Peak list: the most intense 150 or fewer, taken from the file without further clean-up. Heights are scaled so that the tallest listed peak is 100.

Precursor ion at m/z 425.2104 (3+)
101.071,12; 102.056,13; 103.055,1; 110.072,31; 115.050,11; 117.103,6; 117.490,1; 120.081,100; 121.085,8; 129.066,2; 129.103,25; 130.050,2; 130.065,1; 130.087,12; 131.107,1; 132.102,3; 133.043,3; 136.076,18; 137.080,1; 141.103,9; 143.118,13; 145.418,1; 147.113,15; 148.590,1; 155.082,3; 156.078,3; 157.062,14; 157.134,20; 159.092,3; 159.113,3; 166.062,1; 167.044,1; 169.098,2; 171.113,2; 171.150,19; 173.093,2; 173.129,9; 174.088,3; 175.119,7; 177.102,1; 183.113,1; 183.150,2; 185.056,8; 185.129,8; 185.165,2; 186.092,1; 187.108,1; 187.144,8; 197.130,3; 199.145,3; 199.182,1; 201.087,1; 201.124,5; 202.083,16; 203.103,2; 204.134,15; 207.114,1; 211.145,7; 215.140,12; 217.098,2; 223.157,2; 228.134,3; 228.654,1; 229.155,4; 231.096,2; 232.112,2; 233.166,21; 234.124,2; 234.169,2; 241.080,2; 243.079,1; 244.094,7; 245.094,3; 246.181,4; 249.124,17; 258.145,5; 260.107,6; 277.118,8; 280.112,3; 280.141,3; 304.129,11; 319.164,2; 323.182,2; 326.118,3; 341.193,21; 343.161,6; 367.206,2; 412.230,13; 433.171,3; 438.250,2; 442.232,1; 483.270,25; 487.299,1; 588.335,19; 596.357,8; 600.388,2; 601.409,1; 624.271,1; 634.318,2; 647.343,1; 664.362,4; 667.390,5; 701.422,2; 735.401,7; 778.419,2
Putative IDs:
* SNFEEALAAH(cam)K, 75%
Annotated peaks:
* 147.113 = y(1)
* 341.193 = y(2)
* 412.230 = y(3)
* 483.270 = y(4)
* 596.357 = y(5)
* 667.390 = y(6)
* 202.083 = b(2)
* 129.103 = y(1)-H2O
* 130.087 = y(1)-NH3
* 323.182 = y(2)-H2O
* 778.419 = y(7)-H2O
* 185.056 = b(2)-NH3
* 174.088 = a(2)
* 102.056 = imm E
* 110.072 = imm H
* 120.081 = imm F
* 121.085 = imm F iso1

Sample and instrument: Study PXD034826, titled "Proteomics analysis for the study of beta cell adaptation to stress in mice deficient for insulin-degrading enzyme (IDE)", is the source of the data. Derived from Mus musculus. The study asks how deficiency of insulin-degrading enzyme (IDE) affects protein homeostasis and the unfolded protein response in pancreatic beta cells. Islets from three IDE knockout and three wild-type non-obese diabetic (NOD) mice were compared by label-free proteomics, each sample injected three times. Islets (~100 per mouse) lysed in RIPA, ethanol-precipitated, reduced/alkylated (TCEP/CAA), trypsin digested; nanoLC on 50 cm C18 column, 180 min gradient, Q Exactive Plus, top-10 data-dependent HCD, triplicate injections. Sample details: strain: NOD; material: pancreatic islets. Digestion protease: trypsin. Note that fragments of known charge are reported as if singly charged.